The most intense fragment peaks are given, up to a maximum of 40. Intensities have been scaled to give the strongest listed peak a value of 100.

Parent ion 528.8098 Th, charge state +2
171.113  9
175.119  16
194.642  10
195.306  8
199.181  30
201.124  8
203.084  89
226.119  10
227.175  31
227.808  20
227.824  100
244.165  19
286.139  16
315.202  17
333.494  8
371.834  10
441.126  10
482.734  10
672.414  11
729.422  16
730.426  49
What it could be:
#1 GIDVIMIAPK (highly likely, 90%)
Modifications: none; Molecular formula: C48H85N11O13S; Monoisotopic mass: 1055.6049 Da; Mass error: +0.1 ppm; Bond coverage: 5 of 9; Observed mass: 1055.605 Da; Stretches of unproven order: G1-I2, I5-I7, P9-K10
Fragment annotation: 171.113 (b(2)) | 244.165 (y(2)) | 286.139 (b(3)) | 315.202 (y(3)) | 672.414 (y(6))

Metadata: The protein sample was treated with trypsin for digestion. Source instrument: Orbitrap Exploris 240.